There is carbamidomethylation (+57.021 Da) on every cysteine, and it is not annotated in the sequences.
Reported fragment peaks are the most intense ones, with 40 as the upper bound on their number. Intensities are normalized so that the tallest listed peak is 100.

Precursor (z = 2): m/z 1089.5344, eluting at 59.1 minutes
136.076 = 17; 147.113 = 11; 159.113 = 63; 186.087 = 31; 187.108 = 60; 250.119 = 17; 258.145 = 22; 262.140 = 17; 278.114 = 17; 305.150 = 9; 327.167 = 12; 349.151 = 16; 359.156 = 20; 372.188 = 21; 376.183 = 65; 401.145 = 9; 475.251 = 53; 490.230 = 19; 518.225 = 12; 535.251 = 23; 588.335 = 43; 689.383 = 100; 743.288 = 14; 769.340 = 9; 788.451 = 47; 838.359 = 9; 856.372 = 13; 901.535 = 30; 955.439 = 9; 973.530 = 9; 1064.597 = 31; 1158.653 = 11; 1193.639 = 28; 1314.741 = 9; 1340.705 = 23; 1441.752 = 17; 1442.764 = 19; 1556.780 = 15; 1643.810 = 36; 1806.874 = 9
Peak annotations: 147.113 (y1 +K), 262.140 (y2 +D), 376.183 (y3 +N), 475.251 (y4 +V), 588.335 (y5 +L), 689.383 (y6 +T), 788.451 (y7 +V), 901.535 (y8 +L), 1064.597 (y9 +Y), 1193.639 (y10 +E), 1340.705 (y11 +F), 1441.752 (y12 +T), 1556.780 (y13 +D), 1643.810 (y14 +S), 1806.874 (y15 +Y), 187.108 (b2 +SV), 258.145 (b3 +A), 372.188 (b4 +N), 535.251 (b5 +Y), 838.359 (b8 +SDT), 359.156 (y3-NH3), 518.225 (b5-NH3), 159.113 (a2), 186.087 (int. AN), 250.119 (int. NY-CO), 278.114 (int. NY), 349.151 (int. ANY), 136.076 (imm. Y), 1442.764 (y12 isotope)
Sequences that fit: {"SVANYSDTFEYLVTLVNDK": "99%"}
Modifications: none | Formula: C98H148N22O34 | Monoisotopic mass: 2177.0528 Da | Mass error: +0.7 ppm | Explained intensity: 88% | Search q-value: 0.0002 | Precursor neutral mass: 2177.054 Da | Residues the ladder does not order: S1-V2

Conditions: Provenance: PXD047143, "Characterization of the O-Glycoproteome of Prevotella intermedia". Sample from Prevotella intermedia ATCC 25611 = DSM 20706. Sample conditions: strain: ATCC 25611. Protease: trypsin. Precursors were fragmented using HCD; instrument: Orbitrap Fusion Lumos.